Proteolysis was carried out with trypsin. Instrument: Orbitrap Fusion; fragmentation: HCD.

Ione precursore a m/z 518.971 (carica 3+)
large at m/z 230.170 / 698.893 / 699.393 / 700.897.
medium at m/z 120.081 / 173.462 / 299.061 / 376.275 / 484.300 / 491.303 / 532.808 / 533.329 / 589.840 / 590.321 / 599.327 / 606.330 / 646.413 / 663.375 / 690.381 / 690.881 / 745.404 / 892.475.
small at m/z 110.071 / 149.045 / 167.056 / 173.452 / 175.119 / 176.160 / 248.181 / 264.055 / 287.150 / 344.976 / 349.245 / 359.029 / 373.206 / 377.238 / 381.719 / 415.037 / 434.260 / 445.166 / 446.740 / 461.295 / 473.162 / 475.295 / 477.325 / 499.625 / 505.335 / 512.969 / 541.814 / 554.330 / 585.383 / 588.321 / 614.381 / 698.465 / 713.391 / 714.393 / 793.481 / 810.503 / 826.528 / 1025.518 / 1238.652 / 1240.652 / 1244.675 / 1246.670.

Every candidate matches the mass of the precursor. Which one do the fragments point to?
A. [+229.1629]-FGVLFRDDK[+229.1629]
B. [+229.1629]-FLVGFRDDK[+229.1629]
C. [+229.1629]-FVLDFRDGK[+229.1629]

Choice A, [+229.1629]-FGVLFRDDK[+229.1629]. Count the b and y ions that match: 13 for A, 11 for B and 4 for C.

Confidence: firm, 99%
Explained peaks: imm. F at 120.081 | whole tag at 230.170 | a1 at 349.245 | y4-NH3^2 at 373.206 | y1 at 376.275 | b1 at 377.238 | y4^2 at 381.719 | b2 at 434.260 | y5-NH3^2 at 446.740 | b6^2 at 475.295 | y2 at 491.303 | a3 at 505.335 | precursor-H2O^3 at 512.969 | b7^2 at 532.808 | b3 at 533.329 | y3-H2O at 588.321 | y8^2 at 589.840 | b8^2 at 590.321 | y3 at 606.330 | b4 at 646.413 | y4-NH3 at 745.404 | b5 at 793.481 | y5-NH3 at 892.475